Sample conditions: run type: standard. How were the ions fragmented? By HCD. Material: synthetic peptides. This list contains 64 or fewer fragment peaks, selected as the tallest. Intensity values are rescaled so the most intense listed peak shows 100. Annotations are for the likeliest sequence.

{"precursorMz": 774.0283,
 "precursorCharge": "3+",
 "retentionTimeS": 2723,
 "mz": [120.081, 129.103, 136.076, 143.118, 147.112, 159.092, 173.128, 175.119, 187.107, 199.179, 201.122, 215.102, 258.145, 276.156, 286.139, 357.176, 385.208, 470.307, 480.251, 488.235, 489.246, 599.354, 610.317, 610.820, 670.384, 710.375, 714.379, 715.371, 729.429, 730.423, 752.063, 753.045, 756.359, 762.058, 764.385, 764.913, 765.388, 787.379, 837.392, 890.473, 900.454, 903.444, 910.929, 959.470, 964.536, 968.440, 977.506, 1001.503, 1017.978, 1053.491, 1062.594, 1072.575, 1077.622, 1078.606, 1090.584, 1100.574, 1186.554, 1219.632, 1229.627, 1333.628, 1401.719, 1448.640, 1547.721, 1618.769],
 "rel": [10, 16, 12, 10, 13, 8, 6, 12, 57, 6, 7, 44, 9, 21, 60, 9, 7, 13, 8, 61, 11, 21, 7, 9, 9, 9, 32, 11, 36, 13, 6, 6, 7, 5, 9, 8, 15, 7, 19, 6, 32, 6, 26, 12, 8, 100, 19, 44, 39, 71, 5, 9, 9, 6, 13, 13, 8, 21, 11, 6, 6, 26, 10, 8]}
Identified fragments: {"147.11": "y1", "276.16": "y2", "488.24": "y4", "837.39": "y13²⁺", "910.93": "y14²⁺", "968.44": "y15²⁺", "1017.98": "y16²⁺", "1053.49": "y17²⁺", "215.10": "b2", "286.14": "b3", "385.21": "b4", "129.10": "y1-H2O", "187.11": "a2", "258.15": "a3", "357.18": "internal QLD", "120.08": "Imm-F", "159.09": "Imm-W"}
Leading candidate: DVAVDFTQEEWRQLDPDEK
ID confidence: 90%
Error: -1.1 ppm
Matched intensity: 50%
Cleavages seen: 8 of 18
Residues whose order the peaks leave open: D1-V2, T7-D15, P16-D17